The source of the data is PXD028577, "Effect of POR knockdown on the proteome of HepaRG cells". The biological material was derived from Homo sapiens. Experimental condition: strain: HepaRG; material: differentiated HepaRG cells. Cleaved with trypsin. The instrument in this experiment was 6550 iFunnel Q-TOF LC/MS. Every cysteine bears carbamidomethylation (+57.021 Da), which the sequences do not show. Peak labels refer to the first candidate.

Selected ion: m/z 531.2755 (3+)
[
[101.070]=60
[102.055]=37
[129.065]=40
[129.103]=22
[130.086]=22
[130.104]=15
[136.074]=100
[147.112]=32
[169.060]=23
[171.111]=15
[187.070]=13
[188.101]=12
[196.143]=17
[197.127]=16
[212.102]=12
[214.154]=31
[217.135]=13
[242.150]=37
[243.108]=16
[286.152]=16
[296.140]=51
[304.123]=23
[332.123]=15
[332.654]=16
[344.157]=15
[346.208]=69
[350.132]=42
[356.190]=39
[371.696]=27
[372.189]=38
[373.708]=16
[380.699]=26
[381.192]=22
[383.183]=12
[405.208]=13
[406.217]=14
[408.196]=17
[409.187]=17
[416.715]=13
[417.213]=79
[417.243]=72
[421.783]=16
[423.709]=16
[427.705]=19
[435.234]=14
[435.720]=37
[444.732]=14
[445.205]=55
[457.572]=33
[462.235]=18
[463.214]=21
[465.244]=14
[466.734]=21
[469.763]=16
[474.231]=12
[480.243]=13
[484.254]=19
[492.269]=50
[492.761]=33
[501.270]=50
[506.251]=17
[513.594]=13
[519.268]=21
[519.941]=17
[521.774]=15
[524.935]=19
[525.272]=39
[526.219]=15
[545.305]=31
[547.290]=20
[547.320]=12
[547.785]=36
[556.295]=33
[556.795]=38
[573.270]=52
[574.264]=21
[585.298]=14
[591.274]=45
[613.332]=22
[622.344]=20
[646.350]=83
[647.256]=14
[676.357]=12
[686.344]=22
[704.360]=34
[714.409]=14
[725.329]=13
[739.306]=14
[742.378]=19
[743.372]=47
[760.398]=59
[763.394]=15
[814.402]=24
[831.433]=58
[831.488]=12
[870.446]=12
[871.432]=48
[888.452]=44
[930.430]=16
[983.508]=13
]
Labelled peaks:
- y1+, 147.112
- y3+, 346.208
- y4+, 417.243
- y5+, 545.305
- y6+, 646.350
- y7+, 760.398
- y7++, 380.699
- y8+, 831.433
- y9+, 888.452
- y9++, 444.732
- y10++, 501.270
- b2+, 187.070
- b3+, 350.132
- b4+, 463.214
- b5+, 591.274
- b6+, 704.360
- y1-H2O+, 129.103
- y1-NH3+, 130.086
- y7-H2O+, 742.378
- y7-H2O++, 371.696
- y7-NH3++, 372.189
- y9-H2O+, 870.446
- y9-NH3+, 871.432
- y9-H2O++, 435.720
- y10-H2O++, 492.269
- y10-NH3++, 492.761
- y11-H2O++, 556.295
- y11-NH3++, 556.795
- y12-NH3++, 613.332
- b2-H2O+, 169.060
- b3-H2O+, 332.123
- b4-H2O+, 445.205
- b5-H2O+, 573.270
- b6-H2O+, 686.344
- b7-H2O+, 743.372
- b8-H2O+, 814.402
- a1+, 102.055
- precursor-H2O+++, 525.272
- internal-GA, 129.065
- internal-IG, 171.111
- internal-LQ-CO, 214.154
- internal-LQ, 242.150
- internal-GAN, 243.108
- internal-NTQ, 344.157
- internal-IGAN, 356.190
- internal-GYLQ, 462.235
- immonium Q, 101.070
- immonium Y, 136.074
First choice: EGYLQIGANTQAAQK
Confidence: high
Modifications: none
Theoretical neutral mass: 1590.8002 Da
Mass error: +2.8 ppm
Matched intensity: 65%
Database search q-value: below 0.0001
Order taken from the database: E1-G2, A13-Q14